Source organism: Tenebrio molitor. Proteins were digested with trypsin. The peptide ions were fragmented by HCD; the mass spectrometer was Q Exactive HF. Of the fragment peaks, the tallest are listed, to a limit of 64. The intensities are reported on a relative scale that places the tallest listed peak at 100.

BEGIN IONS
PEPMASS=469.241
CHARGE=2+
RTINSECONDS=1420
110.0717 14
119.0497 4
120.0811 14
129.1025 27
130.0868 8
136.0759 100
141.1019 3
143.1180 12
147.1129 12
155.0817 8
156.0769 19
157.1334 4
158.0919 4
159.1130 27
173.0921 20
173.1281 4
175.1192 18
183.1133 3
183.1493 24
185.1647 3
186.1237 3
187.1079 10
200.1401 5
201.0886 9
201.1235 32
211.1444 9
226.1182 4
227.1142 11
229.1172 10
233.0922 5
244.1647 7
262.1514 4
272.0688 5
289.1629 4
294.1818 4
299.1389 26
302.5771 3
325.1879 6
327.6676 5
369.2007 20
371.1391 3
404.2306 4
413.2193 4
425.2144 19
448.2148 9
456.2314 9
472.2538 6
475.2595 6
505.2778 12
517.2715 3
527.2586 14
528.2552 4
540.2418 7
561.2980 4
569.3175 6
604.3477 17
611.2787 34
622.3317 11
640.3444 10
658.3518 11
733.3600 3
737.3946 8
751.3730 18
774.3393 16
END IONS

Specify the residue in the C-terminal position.
R (arginine).

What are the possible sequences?
SVEFATQR
How sure: secure, 99%

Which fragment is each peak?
{"immonium F": 120.0811, "y1-NH3": 158.0919, "a2": 159.1130, "y1": 175.1192, "b2": 187.1079, "y4": 475.2595, "y5": 622.3317, "y6-H2O": 733.3600, "y6": 751.3730}

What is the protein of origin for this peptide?
Very long-chain specific acyl-CoA dehydrogenase, mitochondrial (GEV33_002332, A0A8J6HVT5), residues 335 to 342.